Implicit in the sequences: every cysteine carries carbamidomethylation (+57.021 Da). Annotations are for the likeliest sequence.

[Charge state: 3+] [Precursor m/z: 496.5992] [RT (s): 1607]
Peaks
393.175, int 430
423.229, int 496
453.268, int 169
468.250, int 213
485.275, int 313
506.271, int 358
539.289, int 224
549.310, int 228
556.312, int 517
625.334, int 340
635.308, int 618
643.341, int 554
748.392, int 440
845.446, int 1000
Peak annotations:
y3	393.175
y4	506.271
y5	635.308
y6	748.392
y7	845.446
y7++	423.229
b4	485.275
b5	556.312
b6	643.341
b4-NH3	468.250
b5-NH3	539.289
b6-H2O	625.334
Peptide: KLENASPLEIMDK
Posterior probability: 99%
PTMs: none
Formula: C64H110N16O22S
Monoisotopic mass: 1486.7701 Da
Error: +3.8 ppm
Share of listed intensity explained: 93%
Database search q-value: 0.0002
Measured neutral mass: 1486.776 Da

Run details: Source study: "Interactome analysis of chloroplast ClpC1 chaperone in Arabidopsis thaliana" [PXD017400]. The analysed material came from Arabidopsis thaliana. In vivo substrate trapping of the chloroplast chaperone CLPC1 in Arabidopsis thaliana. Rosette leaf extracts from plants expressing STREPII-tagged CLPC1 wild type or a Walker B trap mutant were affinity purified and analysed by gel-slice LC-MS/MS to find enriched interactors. The sample: material: rosette leaf, StrepTactin affinity eluate. Proteolytic enzyme: trypsin. The instrument in this experiment was Q Exactive.